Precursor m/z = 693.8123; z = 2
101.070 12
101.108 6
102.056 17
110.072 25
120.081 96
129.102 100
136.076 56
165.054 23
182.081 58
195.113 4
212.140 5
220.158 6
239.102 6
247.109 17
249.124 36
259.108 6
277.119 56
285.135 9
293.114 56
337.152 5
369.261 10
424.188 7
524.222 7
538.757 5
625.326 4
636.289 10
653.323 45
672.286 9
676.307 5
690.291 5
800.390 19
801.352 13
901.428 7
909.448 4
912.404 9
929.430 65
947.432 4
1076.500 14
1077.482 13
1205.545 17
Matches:
1. KMQQHFEFEY: near certain
Modified residues: none | Formula: C64H87N15O18S | Theoretical neutral mass: 1385.6074 Da | Mass error: +1.9 ppm | Organism: Homo sapiens
Ions assigned: 101.070 imm. Q | 101.108 a1 | 102.056 imm. E | 110.072 imm. H | 120.081 imm. F | 136.076 imm. Y | 182.081 y1 | 249.124 FE-CO internal | 259.108 FE-H2O internal | 277.119 FE internal | 285.135 HF internal | 293.114 y2-H2O | 424.188 FEF internal | 538.757 b8++ | 625.326 a5 | 636.289 b5-NH3 | 653.323 b5 | 800.390 b6 | 912.404 b7-NH3 | 929.430 b7 | 1076.500 b8 | 1205.545 b9

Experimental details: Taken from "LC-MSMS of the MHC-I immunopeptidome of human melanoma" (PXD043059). The sample derives from Homo sapiens. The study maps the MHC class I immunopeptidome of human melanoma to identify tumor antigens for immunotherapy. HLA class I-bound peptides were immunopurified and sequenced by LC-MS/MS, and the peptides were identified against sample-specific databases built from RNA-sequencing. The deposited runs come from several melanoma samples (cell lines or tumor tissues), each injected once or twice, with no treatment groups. Recorded for this sample: extract: MHC class I immunoprecipitated peptides. The peptides were not produced by a protease digestion step. Measured on orbitrap.